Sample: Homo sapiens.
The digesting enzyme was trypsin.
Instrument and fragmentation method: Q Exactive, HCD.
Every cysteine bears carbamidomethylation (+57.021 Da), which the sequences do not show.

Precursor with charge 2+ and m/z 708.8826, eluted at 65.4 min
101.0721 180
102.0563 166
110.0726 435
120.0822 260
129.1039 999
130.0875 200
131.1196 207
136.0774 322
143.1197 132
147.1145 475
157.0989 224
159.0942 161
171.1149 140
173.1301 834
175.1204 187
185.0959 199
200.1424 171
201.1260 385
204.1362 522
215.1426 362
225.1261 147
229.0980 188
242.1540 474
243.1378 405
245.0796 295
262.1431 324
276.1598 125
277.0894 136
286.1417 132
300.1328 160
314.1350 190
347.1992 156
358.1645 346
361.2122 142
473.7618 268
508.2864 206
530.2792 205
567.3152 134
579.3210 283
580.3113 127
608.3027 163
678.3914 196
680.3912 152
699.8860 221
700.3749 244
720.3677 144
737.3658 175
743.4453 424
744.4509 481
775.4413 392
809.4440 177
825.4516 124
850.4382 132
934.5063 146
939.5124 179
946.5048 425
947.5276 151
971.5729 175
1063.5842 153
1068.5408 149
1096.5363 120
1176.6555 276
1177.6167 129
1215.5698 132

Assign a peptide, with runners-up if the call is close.
- EDLIHEIYTVGK (0.99)

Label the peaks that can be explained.
102.0563 is a1 | 110.0726 is imm H | 129.1039 is y1-H2O | 130.0875 is y1-NH3 | 136.0774 is imm Y | 147.1145 is y1 | 204.1362 is y2 | 245.0796 is b2 | 358.1645 is b3 | 473.7618 is y8^2 | 567.3152 is y5 | 580.3113 is a5 | 608.3027 is b5 | 680.3912 is y6 | 699.8860 is prec-H2O^2 | 700.3749 is prec-NH3^2 | 737.3658 is b6 | 809.4440 is y7 | 850.4382 is b7 | 946.5048 is y8 | 1096.5363 is b9-H2O

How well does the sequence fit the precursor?
The mass error is +14.8 ppm, as the calculated m/z is 708.8721.

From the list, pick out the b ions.
b2, b3, b5, b6 and b7.

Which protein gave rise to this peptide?
Large ribosomal subunit protein uL30 (RPL7, P18124), residues 188 to 199.